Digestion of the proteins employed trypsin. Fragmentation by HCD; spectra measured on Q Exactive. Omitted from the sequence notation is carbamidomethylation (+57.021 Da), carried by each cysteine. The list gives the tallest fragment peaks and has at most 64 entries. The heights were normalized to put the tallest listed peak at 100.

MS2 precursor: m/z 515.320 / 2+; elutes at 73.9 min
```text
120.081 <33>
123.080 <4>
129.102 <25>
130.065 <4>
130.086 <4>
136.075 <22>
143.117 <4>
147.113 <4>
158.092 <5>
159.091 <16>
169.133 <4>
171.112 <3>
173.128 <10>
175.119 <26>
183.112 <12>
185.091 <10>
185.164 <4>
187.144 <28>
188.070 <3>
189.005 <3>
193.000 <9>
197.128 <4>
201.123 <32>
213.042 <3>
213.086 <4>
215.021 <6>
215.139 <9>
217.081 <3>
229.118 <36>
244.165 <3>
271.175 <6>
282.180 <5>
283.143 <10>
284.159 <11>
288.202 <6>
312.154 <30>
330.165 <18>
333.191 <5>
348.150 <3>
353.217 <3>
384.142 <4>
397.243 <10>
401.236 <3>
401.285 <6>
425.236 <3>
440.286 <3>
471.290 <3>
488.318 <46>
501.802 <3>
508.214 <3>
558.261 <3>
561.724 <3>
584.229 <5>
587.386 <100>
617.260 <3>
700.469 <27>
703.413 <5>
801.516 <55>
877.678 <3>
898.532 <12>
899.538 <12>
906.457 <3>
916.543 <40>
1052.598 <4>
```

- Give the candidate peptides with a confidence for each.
  IDTIVSILR [firm, 99%]

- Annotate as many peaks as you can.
  175.12 [y1]; 288.20 [y2]; 401.29 [y3]; 488.32 [y4]; 587.39 [y5]; 700.47 [y6]; 801.52 [y7]; 916.54 [y8]; 229.12 [b2]; 330.17 [b3]; 158.09 [y1-NH3]; 271.18 [y2-NH3]; 471.29 [y4-NH3]; 898.53 [y8-H2O]; 312.15 [b3-H2O]; 425.24 [b4-H2O]; 201.12 [a2]; 187.14 [internal TI-CO]; 197.13 [internal TI-H2O]; 215.14 [internal TI]; 217.08 [internal DT]; 401.24 [internal TIVS]; 899.54 [y8-H2O isotope]

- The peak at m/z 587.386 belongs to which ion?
  m/z 587.386 is labelled y5, which refers to the last 5 residues (VSILR), charge 1+.

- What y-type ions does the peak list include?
  y1, y2, y3, y4, y5, y6, y7 and y8.

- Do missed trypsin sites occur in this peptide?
  Zero missed sites.